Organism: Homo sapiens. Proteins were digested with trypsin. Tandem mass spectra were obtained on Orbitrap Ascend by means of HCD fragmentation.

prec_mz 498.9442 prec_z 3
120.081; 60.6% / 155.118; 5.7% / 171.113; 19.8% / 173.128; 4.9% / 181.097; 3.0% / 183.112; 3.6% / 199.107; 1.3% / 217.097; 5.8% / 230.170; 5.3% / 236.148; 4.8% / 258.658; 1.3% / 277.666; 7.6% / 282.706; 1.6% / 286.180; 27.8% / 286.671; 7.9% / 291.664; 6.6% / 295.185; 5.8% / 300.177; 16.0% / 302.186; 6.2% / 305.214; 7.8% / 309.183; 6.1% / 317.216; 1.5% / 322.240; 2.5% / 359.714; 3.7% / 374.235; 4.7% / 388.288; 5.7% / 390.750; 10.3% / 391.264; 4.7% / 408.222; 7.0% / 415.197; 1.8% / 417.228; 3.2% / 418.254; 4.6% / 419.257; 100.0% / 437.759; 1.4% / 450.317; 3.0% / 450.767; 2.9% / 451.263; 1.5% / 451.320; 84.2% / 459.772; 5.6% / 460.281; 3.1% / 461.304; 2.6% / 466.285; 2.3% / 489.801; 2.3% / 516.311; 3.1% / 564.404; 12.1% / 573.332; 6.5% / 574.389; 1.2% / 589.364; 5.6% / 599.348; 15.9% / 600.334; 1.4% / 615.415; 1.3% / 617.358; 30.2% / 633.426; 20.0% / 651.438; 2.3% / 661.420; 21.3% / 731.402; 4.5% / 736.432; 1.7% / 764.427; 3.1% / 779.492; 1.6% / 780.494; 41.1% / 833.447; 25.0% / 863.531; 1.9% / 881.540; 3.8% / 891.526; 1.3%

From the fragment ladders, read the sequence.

The precursor m/z of 498.9442 at charge 3+ translates to a neutral mass of 1493.811 Da.

Reading from the C-terminal end, the y series starts at water plus a proton (19.018):
y1 451.320: +432.302 = K(+304.21)
y2 564.404: +113.084 = L/I
y3 731.402: +166.998 = S(+79.97)
From the final y ion to the full peptide (MH+): 763.42 = a gap, left open

From the N-terminus, the b series, with one proton (1.007) as its origin:
b1 419.257: +418.250 = N with the terminal +304.21
b2 516.311: +97.054 = P
b3 617.358: +101.047 = T
b4 764.427: +147.069 = F
Remaining mass between the last b ion and MH+ - H2O: 712.38 = a gap, left open

The peptide comes out as (+304.21)-NPTFS(+79.97)LK(+304.21), calculated mass 1493.814 Da. Note that the steps do not separate L from I.

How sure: almost certain, 99%
Peak labels: 419.26 b1; 451.32 y1; 120.08 imm. F; 780.49 y4-H3PO4; 617.36 b3; 833.45 b5-H3PO4; 633.43 y3-H3PO4; 171.11 int PT-CO; 599.35 b3-H2O; 564.40 y2; 390.75 y4-H3PO4^2; 305.21 tag ion; 589.36 a3; 391.26 a1; 731.40 y3; 881.54 y5-H3PO4; 516.31 b2; 764.43 b4; 181.10 int PT-H2O; 489.80 y6-H3PO4^2; 466.29 parent-H3PO4^3; 736.43 a4; 282.71 y2^2; 317.22 y3-H3PO4^2; 600.33 b3-NH3; 199.11 int PT